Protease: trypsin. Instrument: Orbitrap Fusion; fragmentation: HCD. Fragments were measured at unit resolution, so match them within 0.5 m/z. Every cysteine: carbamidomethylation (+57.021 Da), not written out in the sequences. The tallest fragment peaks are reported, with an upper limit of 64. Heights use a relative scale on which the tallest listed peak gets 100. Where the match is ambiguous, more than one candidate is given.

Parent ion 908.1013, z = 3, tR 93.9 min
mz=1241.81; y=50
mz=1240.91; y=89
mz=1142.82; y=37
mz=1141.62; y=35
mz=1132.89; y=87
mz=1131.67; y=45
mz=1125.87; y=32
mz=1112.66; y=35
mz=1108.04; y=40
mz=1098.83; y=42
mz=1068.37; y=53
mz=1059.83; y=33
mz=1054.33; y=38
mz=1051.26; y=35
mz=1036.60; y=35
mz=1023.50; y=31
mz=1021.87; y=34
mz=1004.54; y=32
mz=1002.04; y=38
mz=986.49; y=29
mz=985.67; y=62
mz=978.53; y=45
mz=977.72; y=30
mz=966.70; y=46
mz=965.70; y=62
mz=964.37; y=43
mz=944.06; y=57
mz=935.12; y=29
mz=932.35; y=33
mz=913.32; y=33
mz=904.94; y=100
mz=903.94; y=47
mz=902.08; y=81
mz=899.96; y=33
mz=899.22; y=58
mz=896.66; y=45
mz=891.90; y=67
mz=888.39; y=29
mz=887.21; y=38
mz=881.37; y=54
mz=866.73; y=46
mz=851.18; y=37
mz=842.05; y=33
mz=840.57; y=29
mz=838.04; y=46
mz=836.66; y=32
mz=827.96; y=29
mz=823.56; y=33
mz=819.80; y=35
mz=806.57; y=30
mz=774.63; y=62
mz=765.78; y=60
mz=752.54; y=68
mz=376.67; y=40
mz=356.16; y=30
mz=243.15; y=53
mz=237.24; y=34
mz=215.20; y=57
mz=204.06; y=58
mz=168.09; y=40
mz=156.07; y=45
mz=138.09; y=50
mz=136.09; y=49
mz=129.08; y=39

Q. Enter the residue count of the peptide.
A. A total of 25 residues.

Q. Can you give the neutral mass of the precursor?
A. (m/z − 1.00728) × 3 = 2721.282 Da.

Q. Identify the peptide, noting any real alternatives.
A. LESEETM(ox)VLEAHDAQGDVPVTVTVH (prob. 99%)

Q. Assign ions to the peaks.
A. 1240.91: y23 2+, 1132.89: y21 2+, 752.54: y7, 944.06: y18 2+, 215.20: a2, 243.15: b2, 1068.37: y20 2+, 838.04: y16 2+, 156.07: y1, 237.24: y2-H2O, 1023.50: y10, 356.16: y3, 935.12: y18-H2O 2+